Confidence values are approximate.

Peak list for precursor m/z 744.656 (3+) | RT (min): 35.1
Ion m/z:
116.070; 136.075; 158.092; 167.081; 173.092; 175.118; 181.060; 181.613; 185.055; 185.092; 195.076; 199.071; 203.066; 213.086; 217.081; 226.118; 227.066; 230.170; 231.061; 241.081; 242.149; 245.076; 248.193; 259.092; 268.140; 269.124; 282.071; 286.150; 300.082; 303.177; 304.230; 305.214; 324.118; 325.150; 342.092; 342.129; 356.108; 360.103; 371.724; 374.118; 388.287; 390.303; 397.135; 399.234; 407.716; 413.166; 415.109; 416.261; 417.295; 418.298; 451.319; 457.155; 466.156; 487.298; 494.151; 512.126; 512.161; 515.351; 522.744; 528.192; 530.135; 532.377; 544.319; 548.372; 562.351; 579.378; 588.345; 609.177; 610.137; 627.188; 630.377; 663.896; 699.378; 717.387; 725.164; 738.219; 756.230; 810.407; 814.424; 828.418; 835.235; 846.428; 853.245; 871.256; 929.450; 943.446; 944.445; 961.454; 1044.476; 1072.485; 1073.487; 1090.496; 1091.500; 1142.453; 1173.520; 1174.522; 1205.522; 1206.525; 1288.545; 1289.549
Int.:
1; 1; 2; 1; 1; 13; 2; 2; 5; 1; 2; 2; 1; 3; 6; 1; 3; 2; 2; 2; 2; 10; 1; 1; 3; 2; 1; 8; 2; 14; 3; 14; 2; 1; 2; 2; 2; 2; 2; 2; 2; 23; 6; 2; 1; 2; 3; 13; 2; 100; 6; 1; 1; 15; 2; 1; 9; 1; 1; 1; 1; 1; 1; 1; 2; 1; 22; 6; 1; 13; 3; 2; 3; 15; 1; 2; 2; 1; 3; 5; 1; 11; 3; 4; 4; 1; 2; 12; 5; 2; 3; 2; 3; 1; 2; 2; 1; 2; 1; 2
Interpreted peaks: y1 +R 175.12, y2 +Q 303.18, y3 +I 416.26, y4 +A 487.30, y5 +T 588.35, y6 +E 717.39, y7 +E 846.43, y8 +D 961.45, y9 +E 1090.50, y10 +D 1205.52, b1 +[TMTpro]-L 418.30, b2 +P 515.35, b3 +D 630.38, b7 1142.45, y1-NH3 158.09, y2-NH3 286.15, y3-NH3 399.23, y6-H2O 699.38, y7-H2O 828.42, y8-H2O 943.45, y9-H2O 1072.49, b5-H3PO4 814.42, b6-H3PO4 929.45, b7-H3PO4 1044.48, b8-H3PO4 1173.52, b9-H3PO4 1288.55, a1 390.30, internal TA 173.09, internal PD-CO 185.09, internal DD-CO 203.07, internal PD 213.09, internal DE-CO 217.08, internal DE-H2O 227.07, internal DD 231.06, internal EE-H2O 241.08, internal IQ 242.15, internal DE 245.08, internal EE 259.09, internal DDE-H2O 342.09, internal EDE-H2O 356.11, internal DDE 360.10, internal EDE 374.12, internal PDS[Phospho]DD 610.14, internal PDS[Phospho]DDD 725.16, intact tag 305.21, y8-H2O 13C 944.45, y9-H2O 13C 1073.49, b8-H3PO4 13C 1174.52, b9-H3PO4 13C 1289.55
Shortlist:
1. [TMTpro]-LPDS[Phospho]DDDEDEETAIQR (confidence 0.99)
PTMs: a TMTpro tag on the N-terminus and phosphorylation on S4; Calculated mass: 2230.9439 Da; Protein: Abscission/NoCut checkpoint regulator (ZFYVE19, Q96K21); Species: Homo sapiens; Order not shown by the fragments: S4-D6

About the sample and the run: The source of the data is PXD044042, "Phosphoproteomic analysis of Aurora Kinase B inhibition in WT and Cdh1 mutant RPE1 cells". The sample under study is from Homo sapiens. Sample details: strain: RPE1; material: cells; tmt mix: wild type and Cdh1 mutant, barasertib and untreated. Digested with trypsin. The mass spectrometer used was Orbitrap Eclipse, with HCD as the fragmentation method.